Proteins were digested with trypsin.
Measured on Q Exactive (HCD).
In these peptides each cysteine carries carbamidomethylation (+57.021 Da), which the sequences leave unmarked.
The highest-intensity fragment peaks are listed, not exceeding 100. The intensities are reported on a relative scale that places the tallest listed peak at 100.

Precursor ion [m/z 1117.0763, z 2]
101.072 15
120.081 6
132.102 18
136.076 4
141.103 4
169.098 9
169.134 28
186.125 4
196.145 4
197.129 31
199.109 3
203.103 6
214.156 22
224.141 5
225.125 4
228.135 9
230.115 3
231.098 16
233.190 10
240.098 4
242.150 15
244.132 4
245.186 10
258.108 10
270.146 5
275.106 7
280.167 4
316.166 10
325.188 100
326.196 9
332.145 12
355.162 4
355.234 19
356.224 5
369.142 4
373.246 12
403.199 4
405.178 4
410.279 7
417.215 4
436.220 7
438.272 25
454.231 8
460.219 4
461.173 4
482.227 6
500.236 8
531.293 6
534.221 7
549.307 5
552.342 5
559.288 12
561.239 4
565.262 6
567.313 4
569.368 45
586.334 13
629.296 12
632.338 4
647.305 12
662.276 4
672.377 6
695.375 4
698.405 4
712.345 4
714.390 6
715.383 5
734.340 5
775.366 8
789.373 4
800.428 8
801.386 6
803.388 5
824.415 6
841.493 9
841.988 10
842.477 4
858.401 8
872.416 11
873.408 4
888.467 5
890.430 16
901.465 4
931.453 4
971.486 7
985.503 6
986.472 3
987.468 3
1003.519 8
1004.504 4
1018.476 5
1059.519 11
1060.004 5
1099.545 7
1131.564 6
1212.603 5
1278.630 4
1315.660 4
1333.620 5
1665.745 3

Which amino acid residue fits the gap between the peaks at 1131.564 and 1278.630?
It works out to 147.066, which fits phenylalanine (F) (residue mass 147.068).

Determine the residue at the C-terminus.
L/I (leucine or isoleucine).

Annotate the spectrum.
101.072 imm Q, 120.081 imm F, 132.102 y1, 203.103 a2, 231.098 b2, 244.132 internal SGV, 245.186 y2, 270.146 internal TPA, 316.166 internal PAF, 325.188 internal PVQ, 332.145 b3, 355.162 internal QEP, 355.234 y3-H2O, 356.224 y3-NH3, 373.246 y3, 403.199 internal PAFS, 405.178 internal QFE, 417.215 internal TPAF, 438.272 internal PVQI, 454.231 internal QEPV, 460.219 internal PAFSG, 482.227 b5-H2O, 500.236 b5, 534.221 internal FEQE, 552.342 y5-NH3, 559.288 internal PAFSGV, 569.368 y5, 629.296 b6-H2O, 647.305 b6, 698.405 y6, 734.340 b7, 872.416 b9-H2O, 890.430 b9, 985.503 b10-H2O, 1003.519 b10, 1131.564 b11, 1278.630 b12

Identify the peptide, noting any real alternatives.
TETPAFSGVLQFEQEPVQIL - 0.99

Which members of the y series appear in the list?
y1, y2, y3, y5 and y6.

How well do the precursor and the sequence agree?
The theoretical value, m/z 1117.0730, yields a relative error of +3.0 ppm.

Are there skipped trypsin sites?
Count: 0.

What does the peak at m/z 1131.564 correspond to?
m/z: 1131.564 | Ion: b11 | Description: the first 11 residues (TETPAFSGVLQ), charge 1+